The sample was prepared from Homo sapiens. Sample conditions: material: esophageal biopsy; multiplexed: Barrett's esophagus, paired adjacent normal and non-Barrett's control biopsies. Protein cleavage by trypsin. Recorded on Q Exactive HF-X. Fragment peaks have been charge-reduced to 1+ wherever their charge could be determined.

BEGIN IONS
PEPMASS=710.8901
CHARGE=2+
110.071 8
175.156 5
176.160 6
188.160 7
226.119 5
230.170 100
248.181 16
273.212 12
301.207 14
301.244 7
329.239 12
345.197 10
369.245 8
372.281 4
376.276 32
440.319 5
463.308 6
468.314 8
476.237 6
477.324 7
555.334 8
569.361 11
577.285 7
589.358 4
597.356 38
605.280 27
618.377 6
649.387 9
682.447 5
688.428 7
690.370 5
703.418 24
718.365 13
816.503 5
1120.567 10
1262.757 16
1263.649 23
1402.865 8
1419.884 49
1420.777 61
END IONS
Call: [+229.1629]-DMELPTEK[+229.1629]
Assignment confidence: firm
Modifications: a TMT 6/10/11-plex tag on the N-terminus and a TMT 6/10/11-plex tag on K8 | Chemical formula: C56[13C]8H107N11[15N]2O20S | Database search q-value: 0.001 | Protein match: Microtubule-associated protein 4 (MAP4, P27816) | Protein positions: 305-312 | Protein's organism: Homo sapiens | Order taken from the database: P5-E7
Assigned peaks:
intact tag 230.170
b1 345.197
y1 376.276
b2 476.237
a3 577.285
b3 605.280
a4 690.370
y4 703.418
b4 718.365
y5 816.503
precursor 1420.777